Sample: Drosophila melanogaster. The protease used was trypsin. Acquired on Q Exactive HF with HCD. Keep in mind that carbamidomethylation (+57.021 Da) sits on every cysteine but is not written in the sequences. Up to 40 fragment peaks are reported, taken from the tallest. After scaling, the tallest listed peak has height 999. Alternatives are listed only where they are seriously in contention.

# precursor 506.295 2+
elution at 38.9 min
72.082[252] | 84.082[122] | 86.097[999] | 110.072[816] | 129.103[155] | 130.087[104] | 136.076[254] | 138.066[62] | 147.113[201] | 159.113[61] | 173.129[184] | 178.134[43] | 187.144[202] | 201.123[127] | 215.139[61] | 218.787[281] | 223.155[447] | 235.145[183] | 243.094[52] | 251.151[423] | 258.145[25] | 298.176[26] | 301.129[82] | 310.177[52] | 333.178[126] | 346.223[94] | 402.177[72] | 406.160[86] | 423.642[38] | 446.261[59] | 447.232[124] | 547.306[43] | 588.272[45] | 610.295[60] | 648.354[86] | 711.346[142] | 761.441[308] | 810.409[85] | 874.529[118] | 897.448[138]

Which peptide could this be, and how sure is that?
- HLLTTLGEK, 99%

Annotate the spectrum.
84.08: imm(K-NH3), 86.10: imm(L/I), 110.07: imm(H), 129.10: y1-H2O, 130.09: y1-NH3, 147.11: y1, 187.14: internal LT-CO, 215.14: internal LT, 223.16: a2, 251.15: b2, 258.15: y2-H2O, 333.18: y3, 346.22: b3-H2O, 446.26: y4, 547.31: y5, 648.35: y6, 761.44: y7, 874.53: y8
Likely interfering peptide: ISVTYHYK (2+, m/z 505.77): 201.12: b2, 310.18: y2, 447.23: y3, 610.30: y4, 711.35: y5, 810.41: y6, 897.45: y7